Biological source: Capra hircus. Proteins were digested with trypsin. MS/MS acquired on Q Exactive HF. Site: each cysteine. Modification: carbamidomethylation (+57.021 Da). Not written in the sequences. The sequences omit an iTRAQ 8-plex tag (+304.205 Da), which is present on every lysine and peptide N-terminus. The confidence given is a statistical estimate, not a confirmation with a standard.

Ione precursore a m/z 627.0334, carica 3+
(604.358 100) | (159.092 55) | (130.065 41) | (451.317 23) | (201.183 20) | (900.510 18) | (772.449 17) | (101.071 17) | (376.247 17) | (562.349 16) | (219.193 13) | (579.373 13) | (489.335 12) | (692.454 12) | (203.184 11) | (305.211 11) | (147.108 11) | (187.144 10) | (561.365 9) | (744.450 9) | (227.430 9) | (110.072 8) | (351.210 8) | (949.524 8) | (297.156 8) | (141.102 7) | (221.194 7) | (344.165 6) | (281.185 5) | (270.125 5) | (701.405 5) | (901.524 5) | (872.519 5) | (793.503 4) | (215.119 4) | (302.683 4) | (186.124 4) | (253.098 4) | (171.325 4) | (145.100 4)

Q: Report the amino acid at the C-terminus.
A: Lysine [K].

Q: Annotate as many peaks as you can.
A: 451.317: y1 +K; 579.373: y2 +Q; 692.454: y3 +I; 793.503: y4 +T; 376.247: b1 +A; 489.335: b2 +L; 604.358: b3 +D; 701.405: b4 +P; 772.449: b5 +A; 900.510: b6 +Q; 561.365: y2-H2O; 562.349: y2-NH3; 744.450: a5; 297.156: int(PAQ); 101.071: imm Q; 159.092: imm W; 305.211: intact tag

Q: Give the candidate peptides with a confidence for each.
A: ALDPAQWTIQK, 0.99

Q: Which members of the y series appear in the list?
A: y1, y2, y3 and y4.